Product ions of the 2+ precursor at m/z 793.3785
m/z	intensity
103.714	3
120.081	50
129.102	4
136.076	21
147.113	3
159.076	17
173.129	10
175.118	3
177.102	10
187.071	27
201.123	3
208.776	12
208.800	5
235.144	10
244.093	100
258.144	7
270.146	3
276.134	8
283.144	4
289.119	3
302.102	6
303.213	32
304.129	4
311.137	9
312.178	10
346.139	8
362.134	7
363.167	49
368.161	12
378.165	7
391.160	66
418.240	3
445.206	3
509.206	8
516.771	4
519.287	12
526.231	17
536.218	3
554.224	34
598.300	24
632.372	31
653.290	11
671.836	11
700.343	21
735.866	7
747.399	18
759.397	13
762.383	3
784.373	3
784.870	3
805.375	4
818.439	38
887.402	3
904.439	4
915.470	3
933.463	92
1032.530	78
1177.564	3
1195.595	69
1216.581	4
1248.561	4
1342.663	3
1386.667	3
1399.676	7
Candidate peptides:
1. DAGFYVDADLTDRK [very strong]
Mods: none
Share of listed intensity explained: 85%
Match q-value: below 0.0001
Measured neutral mass: 1584.742 Da
Peak annotations: 244.093 (b3); 933.463 (y8); 1032.530 (y9); 1195.595 (y10); 391.160 (b4); 120.081 (imm F); 363.167 (a4); 818.439 (y7); 554.224 (b5); 303.213 (y2); 632.372 (y5); 187.071 (b2); 598.300 (y10^2+); 136.076 (imm Y); 700.343 (y12^2+); 747.399 (y6); 526.231 (a5); 159.076 (a2); 368.161 (internal GFY); 519.287 (y4); 671.836 (y11^2+); 653.290 (b6); 311.137 (internal FY); 276.134 (internal AGF); 735.866 (y13^2+); 1399.676 (y12); 378.165 (internal YVD); 283.144 (internal FY-CO); 516.771 (y9^2+); 129.102 (y1-H2O); 1342.663 (y11); 784.870 (p-NH3^2+); 147.113 (y1); 784.373 (p-H2O^2+); 536.218 (b5-H2O); 418.240 (y3)

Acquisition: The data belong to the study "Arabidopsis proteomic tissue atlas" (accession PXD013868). Organism of origin: Arabidopsis thaliana. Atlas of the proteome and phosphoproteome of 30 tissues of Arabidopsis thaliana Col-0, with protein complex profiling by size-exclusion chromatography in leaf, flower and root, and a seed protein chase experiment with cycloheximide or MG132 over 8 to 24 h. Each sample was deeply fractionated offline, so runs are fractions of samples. Conditions of this sample: strain: Columbia-0; genotype: wild type. enzyme=trypsin. Spectra were recorded on Q Exactive HF using HCD fragmentation.